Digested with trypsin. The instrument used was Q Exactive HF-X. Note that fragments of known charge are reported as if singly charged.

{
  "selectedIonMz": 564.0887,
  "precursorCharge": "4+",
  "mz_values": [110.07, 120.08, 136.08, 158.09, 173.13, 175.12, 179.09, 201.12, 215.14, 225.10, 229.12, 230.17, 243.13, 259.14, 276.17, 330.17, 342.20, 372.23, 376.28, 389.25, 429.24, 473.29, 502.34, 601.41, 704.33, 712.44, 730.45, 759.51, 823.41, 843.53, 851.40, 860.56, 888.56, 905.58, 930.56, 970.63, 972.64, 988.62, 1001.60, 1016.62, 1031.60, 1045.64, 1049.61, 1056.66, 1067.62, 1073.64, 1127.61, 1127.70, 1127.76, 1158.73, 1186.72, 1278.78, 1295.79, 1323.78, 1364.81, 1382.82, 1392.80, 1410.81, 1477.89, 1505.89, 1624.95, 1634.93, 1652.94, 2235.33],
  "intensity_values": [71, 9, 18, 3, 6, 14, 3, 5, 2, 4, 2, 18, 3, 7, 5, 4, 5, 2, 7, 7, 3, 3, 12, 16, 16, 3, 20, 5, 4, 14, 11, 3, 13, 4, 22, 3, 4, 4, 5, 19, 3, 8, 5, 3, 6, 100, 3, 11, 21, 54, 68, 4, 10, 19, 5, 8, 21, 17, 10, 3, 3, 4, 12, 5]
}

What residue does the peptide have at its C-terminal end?
Arginine (R)

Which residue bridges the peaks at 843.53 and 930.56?
Gap of 87.03 observed, consistent with residue mass 87.03 for serine (S).

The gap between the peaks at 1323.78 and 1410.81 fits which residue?
Difference 87.03, in line with serine (S) (residue mass 87.03).

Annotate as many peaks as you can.
110.07: imm(H); 158.09: y1-NH3; 173.13: internal SL-CO; 175.12: y1; 201.12: internal SL; 215.14: internal IT; 225.10: internal HS; 229.12: internal EV; 230.17: cleaved tag; 243.13: internal LE; 259.14: y2-NH3; 276.17: y2; 330.17: internal SLE; 342.20: internal LEV; 372.23: y3-NH3; 389.25: y3; 429.24: internal SLEV; 502.34: y4; 601.41: y5; 712.44: y6-H2O; 730.45: y6; 759.51: b3; 843.53: y7; 860.56: a4; 888.56: b4; 930.56: y8; 988.62: a5; 1016.62: b5; 1031.60: b15-NH3++; 1045.64: a6; 1049.61: y9-H2O; 1067.62: y9; 1073.64: b6; 1158.73: a7; 1186.72: b7; 1295.79: a8; 1323.78: b8; 1382.82: a9; 1392.80: b9-H2O; 1410.81: b9; 1505.89: b10-H2O; 1624.95: a11; 1634.93: b11-H2O; 1652.94: b11

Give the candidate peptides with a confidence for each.
[+229.1629]-TAK[+229.1629]EQGIHSLEVLITR (0.99)

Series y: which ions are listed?
y1, y2, y3, y4, y5, y6, y7, y8 and y9.

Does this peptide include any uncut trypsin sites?
Yes, 1; the enzyme did not cut after K3.

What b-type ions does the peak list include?
b3, b4, b5, b6, b7, b8, b9 and b11.